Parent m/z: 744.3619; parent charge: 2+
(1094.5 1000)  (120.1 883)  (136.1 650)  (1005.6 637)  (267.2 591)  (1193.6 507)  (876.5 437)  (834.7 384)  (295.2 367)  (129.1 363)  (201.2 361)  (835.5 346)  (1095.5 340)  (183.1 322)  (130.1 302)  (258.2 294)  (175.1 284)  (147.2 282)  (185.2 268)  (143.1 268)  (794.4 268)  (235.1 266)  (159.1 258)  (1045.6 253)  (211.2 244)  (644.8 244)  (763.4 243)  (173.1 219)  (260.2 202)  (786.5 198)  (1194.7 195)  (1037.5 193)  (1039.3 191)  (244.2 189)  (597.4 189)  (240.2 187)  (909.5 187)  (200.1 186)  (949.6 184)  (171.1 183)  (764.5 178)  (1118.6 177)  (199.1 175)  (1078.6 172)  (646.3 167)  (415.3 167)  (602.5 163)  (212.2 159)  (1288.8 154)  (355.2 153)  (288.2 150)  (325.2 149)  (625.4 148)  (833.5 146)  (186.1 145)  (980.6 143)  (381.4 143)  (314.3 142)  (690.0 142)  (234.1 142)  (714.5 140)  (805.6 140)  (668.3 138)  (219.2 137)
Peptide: FFVGGADEEFTLR (confidence 99%)
Mods: none; Elemental formula: C69H98N16O21; Theoretical neutral mass: 1486.7092 Da; Mass error: +0.0 ppm; Intensity explained: 26%; Bonds covered: 8 of 12; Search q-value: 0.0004; Source protein: (S)-2-hydroxy-acid oxidase (A0A913X0B2); Taxon: Exaiptasia diaphana; Observed mass: 1486.709 Da; Residues the ladder does not order: E8-T11
Annotation:
175.1 y1
267.2 a2
288.2 y2
295.2 b2
597.4 y11(2+)
794.4 y6
909.5 y7
980.6 y8
1037.5 y9
1094.5 y10
1095.5 y10 iso1
1193.6 y11
1194.7 y11 iso1

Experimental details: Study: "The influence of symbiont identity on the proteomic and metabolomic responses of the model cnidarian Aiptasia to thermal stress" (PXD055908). Organism(s): Exaiptasia diaphana. Sample conditions: material: host tissue fraction (symbionts removed). Proteins were cut into peptides with trypsin. Spectra were acquired by HCD fragmentation; the instrument was Orbitrap Fusion Lumos. Fragment masses are of low resolution, good to about 0.5 m/z.